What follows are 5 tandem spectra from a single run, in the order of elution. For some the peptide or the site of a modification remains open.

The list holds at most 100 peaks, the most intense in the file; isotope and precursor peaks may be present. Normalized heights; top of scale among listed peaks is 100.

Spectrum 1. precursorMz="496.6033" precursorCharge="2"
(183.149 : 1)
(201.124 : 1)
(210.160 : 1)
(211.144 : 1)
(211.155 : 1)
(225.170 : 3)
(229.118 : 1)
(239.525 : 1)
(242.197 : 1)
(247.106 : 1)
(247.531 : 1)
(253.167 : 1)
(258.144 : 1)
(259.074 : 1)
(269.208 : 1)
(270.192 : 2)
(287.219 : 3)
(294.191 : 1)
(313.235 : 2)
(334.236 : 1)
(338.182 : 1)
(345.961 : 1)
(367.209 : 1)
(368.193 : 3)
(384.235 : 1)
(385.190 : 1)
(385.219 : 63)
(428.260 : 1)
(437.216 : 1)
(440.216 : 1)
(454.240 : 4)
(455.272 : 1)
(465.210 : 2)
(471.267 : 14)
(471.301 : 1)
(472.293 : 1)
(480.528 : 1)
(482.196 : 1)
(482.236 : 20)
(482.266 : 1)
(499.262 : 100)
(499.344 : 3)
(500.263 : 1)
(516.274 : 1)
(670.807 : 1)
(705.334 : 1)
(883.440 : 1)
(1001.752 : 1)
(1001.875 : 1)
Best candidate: unidentified

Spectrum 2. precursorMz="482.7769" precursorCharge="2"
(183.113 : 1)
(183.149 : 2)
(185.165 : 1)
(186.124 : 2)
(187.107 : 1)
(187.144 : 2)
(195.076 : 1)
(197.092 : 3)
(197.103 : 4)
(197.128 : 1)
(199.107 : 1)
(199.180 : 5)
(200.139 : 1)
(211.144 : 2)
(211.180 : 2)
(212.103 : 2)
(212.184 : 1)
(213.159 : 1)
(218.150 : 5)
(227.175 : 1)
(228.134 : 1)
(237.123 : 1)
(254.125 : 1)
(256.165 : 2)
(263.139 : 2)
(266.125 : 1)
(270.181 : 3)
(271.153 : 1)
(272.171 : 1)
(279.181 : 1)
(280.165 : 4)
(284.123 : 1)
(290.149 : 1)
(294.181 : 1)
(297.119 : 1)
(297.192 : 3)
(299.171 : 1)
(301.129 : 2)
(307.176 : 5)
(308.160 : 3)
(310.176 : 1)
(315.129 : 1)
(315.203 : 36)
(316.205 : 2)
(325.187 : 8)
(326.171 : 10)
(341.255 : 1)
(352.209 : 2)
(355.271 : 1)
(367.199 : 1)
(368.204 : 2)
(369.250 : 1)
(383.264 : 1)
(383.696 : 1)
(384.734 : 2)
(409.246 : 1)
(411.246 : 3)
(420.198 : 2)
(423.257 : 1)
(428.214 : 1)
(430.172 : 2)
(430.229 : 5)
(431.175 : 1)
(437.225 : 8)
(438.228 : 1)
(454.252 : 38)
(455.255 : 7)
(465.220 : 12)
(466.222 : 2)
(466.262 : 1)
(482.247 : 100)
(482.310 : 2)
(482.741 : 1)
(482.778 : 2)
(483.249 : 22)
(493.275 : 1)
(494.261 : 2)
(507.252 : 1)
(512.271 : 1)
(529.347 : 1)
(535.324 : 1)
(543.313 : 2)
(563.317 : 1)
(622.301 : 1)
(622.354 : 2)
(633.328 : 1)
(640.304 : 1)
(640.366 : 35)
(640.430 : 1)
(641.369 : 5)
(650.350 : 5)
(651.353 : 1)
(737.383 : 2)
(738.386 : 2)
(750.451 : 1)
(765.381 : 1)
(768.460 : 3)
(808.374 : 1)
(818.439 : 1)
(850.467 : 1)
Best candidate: unassigned

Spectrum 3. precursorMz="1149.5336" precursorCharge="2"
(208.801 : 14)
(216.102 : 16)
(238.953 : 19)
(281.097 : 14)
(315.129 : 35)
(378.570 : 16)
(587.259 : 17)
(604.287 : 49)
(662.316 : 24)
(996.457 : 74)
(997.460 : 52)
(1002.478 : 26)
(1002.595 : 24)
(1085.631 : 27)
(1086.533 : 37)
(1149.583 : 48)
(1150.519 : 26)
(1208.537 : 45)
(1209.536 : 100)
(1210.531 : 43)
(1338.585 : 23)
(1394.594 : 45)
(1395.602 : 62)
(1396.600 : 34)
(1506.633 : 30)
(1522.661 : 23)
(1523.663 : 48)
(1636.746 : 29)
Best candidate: not identified
Seems to contain ions of: FSGEQLIQGEPDASSFPSGGMR, charge 2, m/z 1149.03; its peaks: y6 604.287, b6 662.316, y10 996.457, y12 1208.537, y14 1394.594, y15 1522.661

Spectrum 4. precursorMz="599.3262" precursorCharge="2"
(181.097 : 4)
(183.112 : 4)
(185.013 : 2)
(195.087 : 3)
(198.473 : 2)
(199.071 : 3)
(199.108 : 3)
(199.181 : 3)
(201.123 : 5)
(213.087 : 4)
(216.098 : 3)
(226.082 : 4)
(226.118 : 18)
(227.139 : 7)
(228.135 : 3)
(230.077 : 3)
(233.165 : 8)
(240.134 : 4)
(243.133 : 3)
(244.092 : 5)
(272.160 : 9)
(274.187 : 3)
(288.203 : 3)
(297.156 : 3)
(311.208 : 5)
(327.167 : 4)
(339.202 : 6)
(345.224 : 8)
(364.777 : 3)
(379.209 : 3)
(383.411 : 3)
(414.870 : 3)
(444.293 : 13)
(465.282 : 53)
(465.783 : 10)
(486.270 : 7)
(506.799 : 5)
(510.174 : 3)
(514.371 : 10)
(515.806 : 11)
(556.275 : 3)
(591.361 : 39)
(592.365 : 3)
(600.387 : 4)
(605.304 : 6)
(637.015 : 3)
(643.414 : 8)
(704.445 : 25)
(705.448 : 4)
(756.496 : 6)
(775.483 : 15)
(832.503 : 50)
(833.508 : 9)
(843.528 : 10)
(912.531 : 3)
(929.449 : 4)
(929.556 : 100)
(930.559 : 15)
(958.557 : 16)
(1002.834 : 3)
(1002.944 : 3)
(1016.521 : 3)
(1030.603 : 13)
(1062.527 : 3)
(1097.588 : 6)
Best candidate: not identified

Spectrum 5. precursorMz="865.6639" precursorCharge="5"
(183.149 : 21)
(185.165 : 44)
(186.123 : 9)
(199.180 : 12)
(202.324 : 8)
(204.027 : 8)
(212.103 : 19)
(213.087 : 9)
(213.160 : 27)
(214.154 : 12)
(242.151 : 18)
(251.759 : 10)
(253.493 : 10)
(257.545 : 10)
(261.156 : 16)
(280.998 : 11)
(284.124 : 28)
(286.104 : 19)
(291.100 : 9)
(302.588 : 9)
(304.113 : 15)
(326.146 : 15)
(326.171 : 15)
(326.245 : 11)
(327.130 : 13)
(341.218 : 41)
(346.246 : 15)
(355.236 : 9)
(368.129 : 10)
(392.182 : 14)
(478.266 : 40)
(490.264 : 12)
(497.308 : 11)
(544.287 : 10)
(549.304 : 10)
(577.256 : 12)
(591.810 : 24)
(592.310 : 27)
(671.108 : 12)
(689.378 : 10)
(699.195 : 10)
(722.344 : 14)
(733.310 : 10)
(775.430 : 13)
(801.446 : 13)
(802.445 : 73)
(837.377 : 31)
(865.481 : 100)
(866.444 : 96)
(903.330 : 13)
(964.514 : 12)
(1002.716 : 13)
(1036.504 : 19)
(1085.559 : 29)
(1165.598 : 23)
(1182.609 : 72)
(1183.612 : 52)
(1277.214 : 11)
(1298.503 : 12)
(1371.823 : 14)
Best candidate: no peptide assigned

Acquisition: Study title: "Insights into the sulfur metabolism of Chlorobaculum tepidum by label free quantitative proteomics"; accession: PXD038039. Origin (species): Chlorobaculum tepidum TLS. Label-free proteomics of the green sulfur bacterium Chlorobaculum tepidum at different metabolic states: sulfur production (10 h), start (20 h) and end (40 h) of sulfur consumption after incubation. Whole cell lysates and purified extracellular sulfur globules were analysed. Recorded for this sample: material: whole cell lysate; time: 40 hours post incubation. The digesting enzyme was trypsin. Tandem mass spectra were obtained by HCD.